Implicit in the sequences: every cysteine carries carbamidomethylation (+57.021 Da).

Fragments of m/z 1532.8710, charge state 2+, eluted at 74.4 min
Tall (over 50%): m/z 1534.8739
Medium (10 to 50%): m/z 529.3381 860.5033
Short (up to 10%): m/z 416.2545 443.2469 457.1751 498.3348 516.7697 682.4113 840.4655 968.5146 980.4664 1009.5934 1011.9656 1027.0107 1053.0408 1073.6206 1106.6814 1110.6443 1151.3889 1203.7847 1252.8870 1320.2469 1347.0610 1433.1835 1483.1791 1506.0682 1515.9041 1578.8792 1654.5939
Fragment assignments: 416.2545: y(3) +IQR, 529.3381: y(4) +L, 860.5033: y(7) +MTV, 1073.6206: y(10) +GGV, 682.4113: b(6), 1009.5934: b(9) +LDV, 1110.6443: b(10) +T
Suggested sequence: VQDLLLLDVTPLSLGLETAGGVMTVLIQR
Conf.: 90%
Elemental formula: C137H238N34O42S
Calculated monoisotopic mass: 3063.7254 Da
Bonds covered: 7 of 28
Source protein: Heat shock 70 kDa protein 3 (HSP70-3, O65719)
Protein positions: 394-422
Measured neutral mass: 3063.727 Da
Residues the ladder does not order: V1-L6, L7-V9, P11-A19, G20-V22, M23-V25, I27-R29

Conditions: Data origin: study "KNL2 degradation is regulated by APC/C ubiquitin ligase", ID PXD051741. Sample organism: Arabidopsis thaliana. Experimental condition: extract: IgG bead affinity purification, in-gel tryptic digest. The protein sample was treated with trypsin for digestion. Data were collected on maXis.